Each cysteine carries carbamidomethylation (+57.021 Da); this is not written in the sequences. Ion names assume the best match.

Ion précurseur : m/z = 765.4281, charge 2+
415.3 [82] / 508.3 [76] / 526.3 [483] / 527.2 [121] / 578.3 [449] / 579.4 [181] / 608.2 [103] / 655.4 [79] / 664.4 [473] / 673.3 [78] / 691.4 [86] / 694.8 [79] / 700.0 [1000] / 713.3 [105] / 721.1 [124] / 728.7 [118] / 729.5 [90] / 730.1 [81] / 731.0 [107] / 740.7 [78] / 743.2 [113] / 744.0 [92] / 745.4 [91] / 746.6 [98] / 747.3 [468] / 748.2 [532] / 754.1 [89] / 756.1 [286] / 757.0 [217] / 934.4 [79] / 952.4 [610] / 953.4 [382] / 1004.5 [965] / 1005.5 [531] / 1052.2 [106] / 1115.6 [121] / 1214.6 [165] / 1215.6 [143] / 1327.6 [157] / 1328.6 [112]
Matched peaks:
415.3  y4
578.3  y5 +Y
691.4  y6 +I
1004.5  y9 +PDT
526.3  b5
952.4  b9
1115.6  b10 +Y
1214.6  b11 +V
1327.6  b12 +L
673.3  y6-H2O
508.3  b5-H2O
934.4  b9-H2O
527.2  b5 isotope
579.4  y5 isotope
953.4  b9 isotope
1005.5  y9 isotope
1215.6  b11 isotope
1328.6  b12 isotope
Candidates, best first: {"ISPDLPDTIYVLAL": 0.90}
PTMs: none; Calculated mass: 1528.8389 Da; Mass error: +1.8 ppm; Backbone bonds with an ion: 6 of 13; Protein match: Prosaposin receptor GPR37 (GPR37, O15354); Location: 423-436; Taxon: Homo sapiens; Precursor neutral mass: 1528.842 Da

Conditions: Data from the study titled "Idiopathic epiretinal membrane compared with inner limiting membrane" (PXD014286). Taxonomy: Homo sapiens. The study compares the proteome of epiretinal membranes from patients with idiopathic epiretinal membrane against the inner limiting membrane from patients with idiopathic macular hole, using label-free nLC-MS/MS. Experimental condition: material: epiretinal membrane; clinical group: idiopathic epiretinal membrane. The peptides result from digestion with trypsin. These are CID spectra acquired on Orbitrap Fusion. The fragment scans are low resolution (about ±0.5 m/z).